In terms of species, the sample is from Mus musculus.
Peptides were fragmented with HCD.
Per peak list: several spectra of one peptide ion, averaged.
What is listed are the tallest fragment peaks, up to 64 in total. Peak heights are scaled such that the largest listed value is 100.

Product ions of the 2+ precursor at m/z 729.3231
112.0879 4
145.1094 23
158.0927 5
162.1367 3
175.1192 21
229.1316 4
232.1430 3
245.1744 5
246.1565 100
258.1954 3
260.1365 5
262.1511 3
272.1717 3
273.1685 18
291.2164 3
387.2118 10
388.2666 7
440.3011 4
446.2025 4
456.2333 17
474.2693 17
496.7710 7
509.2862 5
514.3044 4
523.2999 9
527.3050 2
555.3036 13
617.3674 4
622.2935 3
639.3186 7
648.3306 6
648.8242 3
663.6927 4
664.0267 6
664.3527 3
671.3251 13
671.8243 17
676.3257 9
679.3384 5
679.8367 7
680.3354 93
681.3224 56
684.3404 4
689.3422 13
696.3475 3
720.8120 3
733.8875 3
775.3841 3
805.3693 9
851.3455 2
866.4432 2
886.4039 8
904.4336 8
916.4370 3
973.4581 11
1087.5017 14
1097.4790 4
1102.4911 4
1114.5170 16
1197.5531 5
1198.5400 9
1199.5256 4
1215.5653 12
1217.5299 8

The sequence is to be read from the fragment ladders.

With a charge of 2+, the precursor at m/z 729.3231 amounts to 1456.632 Da as a neutral molecule.

In the y series, reading runs from the C-terminus and begins at water plus a proton (19.018):
y1 175.1192: +156.1014 = R
y2 246.1565: +71.0373 = A
y4 474.2693: +228.1128 = a gap that could be D + L/I, or E + V, or M + P
y6 676.3257: +202.0564 = a gap that could be D + S
y7 805.3693: +129.0436 = E
y8 904.4336: +99.0643 = V
Subtract the last y ion from the whole peptide (MH+): 553.21 = a gap, not read here

b ions read from the N-terminal end; the starting point is a proton (1.007):
b1 273.1685: +272.1612 = Q with the terminal +144.10
b2 387.2118: +114.0433 = N

b 387.2118 plus y 904.4336 differs from the neutral mass plus two protons by 167.00 = S(+79.97)

Result: [iTRAQ4plex]-QNS[Phospho]VE[gap 202.0564][gap 228.1128]AR, incomplete where a mass is shown.

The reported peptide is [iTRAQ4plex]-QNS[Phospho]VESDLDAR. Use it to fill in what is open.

202.0564 Da is SD, whose residues add up to 202.059.
228.1128 Da is LD, whose residues add up to 228.111.
Its calculated mass is 1456.632 Da, and the precursor gives 1456.632.

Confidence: 99%
Identified fragments: {"112.0879": "immonium R-NH3", "145.1094": "intact tag", "158.0927": "y1-NH3", "175.1192": "y1", "229.1316": "y2-NH3", "245.1744": "a1", "246.1565": "y2", "273.1685": "b1", "387.2118": "b2", "456.2333": "b3-H3PO4", "474.2693": "y4", "555.3036": "b4-H3PO4", "676.3257": "y6", "680.3354": "prec-H3PO4^2+", "684.3404": "b5-H3PO4", "720.8120": "prec-NH3^2+", "805.3693": "y7", "851.3455": "b6-H2O", "886.4039": "b7-H3PO4", "904.4336": "y8", "973.4581": "y9-H3PO4", "1087.5017": "y10-H3PO4", "1114.5170": "b9-H3PO4"}